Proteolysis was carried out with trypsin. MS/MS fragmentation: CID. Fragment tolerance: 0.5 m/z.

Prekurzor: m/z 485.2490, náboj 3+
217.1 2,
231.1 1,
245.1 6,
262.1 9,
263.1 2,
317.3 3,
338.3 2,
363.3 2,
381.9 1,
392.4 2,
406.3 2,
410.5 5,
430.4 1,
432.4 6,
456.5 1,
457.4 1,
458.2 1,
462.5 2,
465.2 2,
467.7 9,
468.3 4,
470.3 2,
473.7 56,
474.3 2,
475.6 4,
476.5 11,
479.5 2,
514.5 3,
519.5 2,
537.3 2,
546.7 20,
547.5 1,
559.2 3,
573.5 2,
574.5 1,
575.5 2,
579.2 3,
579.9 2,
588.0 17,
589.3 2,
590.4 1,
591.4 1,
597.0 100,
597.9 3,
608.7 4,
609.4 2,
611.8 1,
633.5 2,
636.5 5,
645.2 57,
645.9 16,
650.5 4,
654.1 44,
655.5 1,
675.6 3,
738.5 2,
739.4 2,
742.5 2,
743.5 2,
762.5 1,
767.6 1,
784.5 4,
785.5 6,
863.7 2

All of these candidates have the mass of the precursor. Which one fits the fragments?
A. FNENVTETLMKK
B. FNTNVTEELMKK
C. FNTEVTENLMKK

C
A count of matched b and y ions gives 6 for A, 7 for B and 14 for C.

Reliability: firm, 99%
Ion assignments: 245.1 (b2-NH3) | 262.1 (b2) | 317.3 (y5^2) | 406.3 (y3) | 432.4 (y7^2) | 468.3 (b8^2) | 546.7 (y9^2) | 588.0 (y10-H2O^2) | 597.0 (y10^2) | 654.1 (y11^2)